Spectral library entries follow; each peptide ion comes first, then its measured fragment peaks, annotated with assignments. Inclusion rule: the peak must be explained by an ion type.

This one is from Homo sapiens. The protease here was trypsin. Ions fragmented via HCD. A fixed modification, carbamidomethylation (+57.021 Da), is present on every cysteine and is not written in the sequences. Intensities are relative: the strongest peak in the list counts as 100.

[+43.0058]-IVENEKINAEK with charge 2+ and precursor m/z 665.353
129.102: 100.0 a1
130.086: 13.6 y1-NH3
147.112: 27.2 y1
157.097: 61.7 b1
186.087: 4.0 int NA
201.123: 9.4 int VE-CO
226.081: 5.9 int EN-H2O
229.118: 11.0 int VE
244.092: 10.3 int EN
256.165: 25.2 b2
258.144: 13.1 y2-H2O
276.155: 11.5 y2
315.130: 4.2 int NAE
343.159: 6.3 int VEN
347.191: 12.4 y3
355.124: 3.0 int ENE-H2O
372.186: 3.9 int NEK
373.134: 5.5 int ENE
385.207: 3.3 b3
444.208: 8.0 y4-NH3
461.234: 29.9 y4
472.202: 5.1 int VENE
473.251: 12.5 y8^2
485.270: 4.8 int NEKI
528.767: 10.1 y9-H2O^2
537.773: 13.7 y9^2
556.307: 6.0 y5-H2O
574.317: 26.7 y5
587.307: 27.4 y10^2
600.296: 4.1 a5
628.290: 3.3 b5
656.840: 5.7 p-NH3^2
702.412: 22.8 y6
813.446: 4.7 y7-H2O
831.455: 13.4 y7
928.474: 8.6 y8-NH3
945.497: 33.2 y8
1056.524: 6.1 y9-H2O
1057.517: 11.8 y9-NH3
1074.538: 44.3 y9
1156.577: 5.1 y10-NH3
1173.607: 19.8 y10
Probability correct: 0.99

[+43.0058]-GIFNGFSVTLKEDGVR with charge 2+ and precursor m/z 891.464
102.055: 13.0 immonium E
120.081: 100.0 immonium F
129.102: 57.9 int GV-CO
157.097: 8.9 int GV
173.128: 66.0 int VT-CO
175.119: 49.9 y1
186.124: 34.7 a2
197.129: 14.2 int TL-H2O
201.123: 26.0 int VT
214.118: 96.7 b2
215.139: 12.2 int TL
262.118: 21.3 int FN
319.140: 22.1 int FNG
331.208: 84.9 y3
361.187: 30.3 b3
446.236: 17.6 y4
475.229: 8.5 b4
532.252: 46.1 b5
552.310: 8.6 y10^2
575.278: 22.7 y5
625.842: 8.6 y11^2
654.351: 13.8 y12^2
703.375: 29.6 y6
711.374: 16.8 y13^2
776.399: 8.4 y14-NH3^2
784.908: 25.3 y14^2
816.461: 16.4 y7
882.949: 29.5 p-NH3^2
917.504: 43.7 y8
1016.573: 19.2 y9
1103.604: 49.7 y10
1250.676: 12.8 y11
1307.693: 28.1 y12
1421.734: 19.5 y13
Probability correct: 0.99

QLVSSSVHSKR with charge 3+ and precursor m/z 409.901
110.072: 13.3 immonium H
159.114: 3.0 int VS-CO
175.072: 1.9 int SS
175.119: 11.0 y1
187.109: 6.2 int VS
214.156: 15.8 a2
224.140: 8.6 b2-H2O
225.125: 2.2 b2-NH3
242.151: 1.8 b2
244.093: 4.8 int SSS-H2O
262.104: 1.7 int SSS
264.158: 15.5 y4^2
303.215: 1.7 y2
313.691: 2.4 y5^2
323.207: 1.6 b3-H2O
357.208: 7.5 y6^2
390.249: 20.7 y3
400.725: 23.2 y7^2
403.897: 76.9 p-H2O^3
435.236: 8.3 y8-H2O^2
444.241: 100.0 y8^2
484.774: 2.6 y9-H2O^2
493.774: 38.4 y9^2
527.308: 31.1 y4
550.317: 1.9 y10^2
584.304: 2.9 b6-H2O
626.373: 6.2 y5
683.374: 2.5 b7-H2O
713.405: 8.2 y6
800.443: 5.8 y7
887.474: 11.2 y8
Probability correct: 0.99

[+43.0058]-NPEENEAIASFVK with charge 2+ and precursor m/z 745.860
120.081: 85.3 immonium F
129.102: 51.9 y1-H2O
130.086: 40.7 y1-NH3
147.113: 64.5 y1
158.056: 22.2 b1
199.107: 93.1 int PE-CO
227.102: 100.0 int PE
238.082: 12.5 b2-NH3
244.092: 8.6 int EN
246.182: 37.1 y2
255.109: 8.0 b2
306.143: 7.8 int ASF
315.129: 11.6 int NEA
356.146: 45.9 int PEE
367.125: 6.6 b3-NH3
393.248: 8.0 y3
470.189: 24.8 int PEEN
480.280: 48.5 y4
551.319: 72.3 y5
599.226: 9.6 int PEENE
664.403: 28.3 y6
667.327: 14.7 y12^2
670.267: 22.3 int PEENEA
735.434: 37.6 y7
864.479: 14.4 y8
978.516: 14.4 y9
1107.554: 54.6 y10
Probability correct: 0.99

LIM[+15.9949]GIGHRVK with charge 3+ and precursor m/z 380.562
129.102: 10.8 y1-H2O
130.086: 5.8 y1-NH3
147.112: 6.9 y1
199.180: 58.9 a2
227.175: 10.1 b2
298.686: 8.1 y5^2
318.150: 9.4 int IM[+15.9949]G
342.869: 5.2 y9^3
355.227: 6.1 y6^2
374.213: 4.7 b3
383.736: 22.6 y7^2
402.285: 6.2 y3
425.256: 56.7 y8-CH4SO^2
457.255: 100.0 y8^2
481.796: 32.1 y9-CH4SO^2
513.796: 52.1 y9^2
539.347: 9.1 y4
596.361: 41.9 y5
766.468: 32.0 y7
Probability correct: 0.99